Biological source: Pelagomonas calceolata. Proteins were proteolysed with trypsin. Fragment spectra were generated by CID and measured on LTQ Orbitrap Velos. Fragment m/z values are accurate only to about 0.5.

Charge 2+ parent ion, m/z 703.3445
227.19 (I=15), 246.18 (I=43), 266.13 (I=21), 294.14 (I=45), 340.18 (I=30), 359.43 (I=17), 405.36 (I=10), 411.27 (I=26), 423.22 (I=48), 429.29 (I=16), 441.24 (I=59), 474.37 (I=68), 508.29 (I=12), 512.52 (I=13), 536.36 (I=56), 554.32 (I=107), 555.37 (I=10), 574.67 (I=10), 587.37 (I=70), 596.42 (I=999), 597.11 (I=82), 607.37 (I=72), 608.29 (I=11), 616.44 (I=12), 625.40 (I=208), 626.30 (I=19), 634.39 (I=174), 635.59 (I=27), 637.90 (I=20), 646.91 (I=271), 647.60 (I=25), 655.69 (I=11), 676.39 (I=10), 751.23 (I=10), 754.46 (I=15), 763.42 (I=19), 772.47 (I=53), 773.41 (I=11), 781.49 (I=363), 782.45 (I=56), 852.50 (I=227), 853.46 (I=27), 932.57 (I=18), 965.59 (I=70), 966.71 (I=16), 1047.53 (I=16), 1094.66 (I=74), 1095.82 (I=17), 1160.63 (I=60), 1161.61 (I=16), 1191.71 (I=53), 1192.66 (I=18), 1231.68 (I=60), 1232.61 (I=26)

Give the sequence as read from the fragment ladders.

Precursor record: m/z 703.3445 | charge 2+ | neutral mass 1404.674 Da.

y ions: C-terminus first, starting mass water plus a proton (19.018):
y2 246.18: +227.16 = tentatively A + R, or L/I + N, or Q + V, order unknown
y4 474.37: +228.19 = tentatively D + L/I, or E + V, or M + P, or N + N, order unknown
y5 634.39: +160.02 = C(+57.02)
y6 781.49: +147.10 = F
y7 852.50: +71.01 = A
y8 965.59: +113.09 = L/I
y9 1094.66: +129.07 = E
y10 1191.71: +97.05 = P
From the last y ion to the whole peptide (MH+): 213.97 = tentatively D + V, or L/I + T, order unknown

b ions: N-terminus first, starting mass one proton (1.007):
b 441.24: +440.23 = an open gap
b 554.32: +113.08 = L/I
b 625.40: +71.08 = A
b 772.47: +147.07 = F
b 1047.53: +275.06 = tentatively C(+57.02) + D, or F + Q, or M(+15.99) + Q, order unknown
b 1160.63: +113.10 = L/I
b 1231.68: +71.05 = A
From the end of the b ladder to the whole peptide (MH+, less water): 155.99 = R

Given the precursor mass, the b ion at 1047.53 and the y ion at 474.37 break bonds that are 115.21 apart: D

These steps get as far as [213.97]PELAFC(+57.02)DLAR, leaving the gaps open. Leu and Ile weigh the same, so both are written L.

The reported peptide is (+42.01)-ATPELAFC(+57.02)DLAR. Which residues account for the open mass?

- (+42.01)-AT: calculated 214.095, observed 213.97
Whole peptide: calculated 1404.671 Da, measured 1404.674.

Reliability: almost certain, 99%
Marked peaks: 246.18 is y2, 294.14 is b3-18, 423.22 is b4-18, 441.24 is b4, 474.37 is y4, 536.36 is b5-18, 554.32 is b5, 555.37 is b5 M+1, 587.37 is y10-18^2, 596.42 is y10^2, 607.37 is b6-18, 608.29 is b6-18 M+1, 625.40 is b6, 626.30 is b6 M+1, 634.39 is y5, 646.91 is y11^2, 772.47 is b7, 773.41 is b7 M+1, 781.49 is y6, 782.45 is y6 M+1, 852.50 is y7, 853.46 is y7 M+1, 965.59 is y8, 966.71 is y8 M+1, 1047.53 is b9, 1094.66 is y9, 1095.82 is y9 M+1, 1160.63 is b10, 1161.61 is b10 M+1, 1191.71 is y10, 1192.66 is y10 M+1, 1231.68 is b11, 1232.61 is b11 M+1